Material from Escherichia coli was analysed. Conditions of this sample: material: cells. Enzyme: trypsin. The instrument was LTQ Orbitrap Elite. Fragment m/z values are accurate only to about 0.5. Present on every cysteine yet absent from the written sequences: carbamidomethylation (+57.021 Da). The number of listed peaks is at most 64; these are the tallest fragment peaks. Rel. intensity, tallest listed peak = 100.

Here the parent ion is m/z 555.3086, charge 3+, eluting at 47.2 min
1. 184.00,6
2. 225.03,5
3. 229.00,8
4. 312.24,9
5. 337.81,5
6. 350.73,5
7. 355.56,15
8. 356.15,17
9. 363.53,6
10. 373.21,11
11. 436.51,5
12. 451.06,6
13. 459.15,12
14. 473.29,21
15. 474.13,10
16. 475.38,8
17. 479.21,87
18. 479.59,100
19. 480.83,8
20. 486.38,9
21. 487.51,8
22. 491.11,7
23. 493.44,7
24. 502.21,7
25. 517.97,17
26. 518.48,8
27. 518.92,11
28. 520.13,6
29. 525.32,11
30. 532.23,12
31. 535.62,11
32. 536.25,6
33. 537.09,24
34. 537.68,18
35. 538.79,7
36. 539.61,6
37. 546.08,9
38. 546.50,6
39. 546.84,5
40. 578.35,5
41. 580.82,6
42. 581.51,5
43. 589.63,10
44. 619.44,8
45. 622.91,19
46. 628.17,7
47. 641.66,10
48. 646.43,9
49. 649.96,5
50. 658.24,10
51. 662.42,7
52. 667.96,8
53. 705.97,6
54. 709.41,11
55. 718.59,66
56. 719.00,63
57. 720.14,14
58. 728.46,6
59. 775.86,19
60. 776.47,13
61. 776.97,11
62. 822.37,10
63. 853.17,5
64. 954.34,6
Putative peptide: IDPTRLEESHIVVR
P(correct): 0.99
Close rivals: n/a
Formula: C72H122N22O23
Share of listed intensity explained: 34%
Specificity: one end was not made by the enzyme
Peak identities: 229.00 b2; 312.24 y5++; 356.15 y3-NH3 or y6++; 373.21 y3; 479.59 y12+++; 486.38 y4; 517.97 y13+++; 589.63 b10++; 619.44 y10++; 646.43 b11++; 709.41 y12-H2O++; 718.59 y12++; 775.86 y13++